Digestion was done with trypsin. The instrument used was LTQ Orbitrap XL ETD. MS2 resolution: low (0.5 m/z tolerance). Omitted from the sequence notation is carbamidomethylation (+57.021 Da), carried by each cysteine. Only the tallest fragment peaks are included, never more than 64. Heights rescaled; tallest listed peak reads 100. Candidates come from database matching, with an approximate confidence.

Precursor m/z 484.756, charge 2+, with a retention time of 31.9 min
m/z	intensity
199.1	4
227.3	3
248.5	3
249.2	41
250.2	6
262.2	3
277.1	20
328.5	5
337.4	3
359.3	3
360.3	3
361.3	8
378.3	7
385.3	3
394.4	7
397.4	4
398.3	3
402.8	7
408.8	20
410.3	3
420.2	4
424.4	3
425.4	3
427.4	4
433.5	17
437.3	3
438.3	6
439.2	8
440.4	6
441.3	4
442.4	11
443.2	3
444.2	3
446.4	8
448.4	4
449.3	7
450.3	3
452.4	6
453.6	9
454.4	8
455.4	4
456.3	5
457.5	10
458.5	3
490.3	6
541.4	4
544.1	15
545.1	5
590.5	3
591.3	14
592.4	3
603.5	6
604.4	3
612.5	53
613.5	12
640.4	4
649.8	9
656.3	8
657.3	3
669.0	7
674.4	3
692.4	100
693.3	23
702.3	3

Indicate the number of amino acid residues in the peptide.
It has 8 residues.

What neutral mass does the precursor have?
From (m/z − 1.00728) × 2 we get 967.497 Da.

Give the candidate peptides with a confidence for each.
1) YITTEVSR	99%

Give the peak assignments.
a2 = 249.2, y2 = 262.2, b2 = 277.1, y3 = 361.3, b3 = 378.3, y4 = 490.3, y5 = 591.3, y5 isotope = 592.4, y6-18 = 674.4, y6 = 692.4, y6 isotope = 693.3

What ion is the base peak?
Assignment for m/z 692.4: y6, i.e. the last 6 residues (TTEVSR), charge 1+.